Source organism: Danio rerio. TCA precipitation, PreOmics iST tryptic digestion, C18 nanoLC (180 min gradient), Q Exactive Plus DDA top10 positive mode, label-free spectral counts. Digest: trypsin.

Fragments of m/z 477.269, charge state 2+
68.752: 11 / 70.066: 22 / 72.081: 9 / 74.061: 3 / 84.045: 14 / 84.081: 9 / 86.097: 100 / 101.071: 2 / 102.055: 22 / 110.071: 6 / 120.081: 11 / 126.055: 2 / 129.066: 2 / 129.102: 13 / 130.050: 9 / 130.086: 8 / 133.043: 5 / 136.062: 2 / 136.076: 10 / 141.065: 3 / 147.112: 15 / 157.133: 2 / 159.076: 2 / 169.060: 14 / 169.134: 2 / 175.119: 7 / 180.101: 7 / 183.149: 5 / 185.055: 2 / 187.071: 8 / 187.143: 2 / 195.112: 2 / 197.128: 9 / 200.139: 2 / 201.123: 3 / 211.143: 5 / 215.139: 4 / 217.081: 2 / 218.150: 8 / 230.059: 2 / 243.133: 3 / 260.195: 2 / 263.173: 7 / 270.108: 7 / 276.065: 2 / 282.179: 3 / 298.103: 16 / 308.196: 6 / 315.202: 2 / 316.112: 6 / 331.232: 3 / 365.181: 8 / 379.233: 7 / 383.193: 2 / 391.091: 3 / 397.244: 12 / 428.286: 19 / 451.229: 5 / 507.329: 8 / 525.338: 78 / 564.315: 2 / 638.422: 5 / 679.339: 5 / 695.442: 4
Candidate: EGELPPLAK
How sure: 99%
Modified residues: none
Calculated monoisotopic mass: 952.5229 Da
Bonds covered: 7 of 8
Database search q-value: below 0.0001
Source protein: Cell adhesion molecule 3 isoform X1 (cadm3, A0AC58H5F7)
Taxon: Danio rerio
Order not shown by the fragments: E1-G2
Labelled peaks:
70.066: immonium P
84.045: immonium E-H2O
84.081: immonium K-NH3
86.097: immonium L/I
102.055: a(1)
129.102: y(1)-H2O
130.086: y(1)-NH3
147.112: y(1)
159.076: a(2)
169.060: b(2)-H2O
183.149: LP-CO internal
187.071: b(2)
195.112: PP internal
200.139: y(2)-H2O
201.123: y(2)-NH3
211.143: LP internal
215.139: EL-CO internal
218.150: y(2)
243.133: EL internal
263.173: y(5)++
282.179: PLA internal
298.103: b(3)-H2O
308.196: LPP internal
316.112: b(3)
331.232: y(3)
379.233: PPLA internal
428.286: y(4)
525.338: y(5)
638.422: y(6)